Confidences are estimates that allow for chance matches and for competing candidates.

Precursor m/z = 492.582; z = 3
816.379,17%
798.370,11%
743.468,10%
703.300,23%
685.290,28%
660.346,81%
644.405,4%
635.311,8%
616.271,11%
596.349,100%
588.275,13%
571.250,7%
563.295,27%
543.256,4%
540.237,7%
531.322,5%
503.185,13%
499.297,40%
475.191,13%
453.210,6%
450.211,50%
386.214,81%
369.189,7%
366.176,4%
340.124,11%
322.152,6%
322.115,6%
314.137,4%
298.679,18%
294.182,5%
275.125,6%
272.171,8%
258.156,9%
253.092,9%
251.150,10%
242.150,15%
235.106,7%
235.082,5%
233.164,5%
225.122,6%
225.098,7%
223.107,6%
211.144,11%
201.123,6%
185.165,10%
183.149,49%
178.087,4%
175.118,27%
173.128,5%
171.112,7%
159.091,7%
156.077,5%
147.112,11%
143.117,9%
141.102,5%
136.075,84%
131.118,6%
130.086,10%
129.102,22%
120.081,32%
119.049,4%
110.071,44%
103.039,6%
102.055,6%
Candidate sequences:
#1 YSDHISLPIQM[+15.9949]R (prob. 0.99)
PTMs: oxidation on M11
Chemical formula: C64H102N18O20S
Backbone bonds with an ion: 8 of 11
Precursor neutral mass: 1474.724 Da
Order not fixed by the main ion series: Y1-H4
Annotation:
y5-CH4SO 596.35
imm(Y) 136.08
y3-CH4SO 386.21
y5 660.35
y3 450.21
imm(H) 110.07
y4-CH4SO 499.30
b6-H2O 685.29
y4 563.30
y1 175.12
b6 703.30
b7 816.38
b4 503.19
a4 475.19
a5 588.28
int. SDH 340.12
b7-H2O 798.37
b5 616.27
y2-CH4SO 258.16
a2 223.11
int. SDHI 453.21
y2 322.15
int. SDH-H2O 322.12
int. DHI 366.18

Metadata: The protease here was trypsin. Spectrometer: Q Exactive. The peak lists were processed by MaxQuant, which moves fragments of known charge to their 1+ m/z.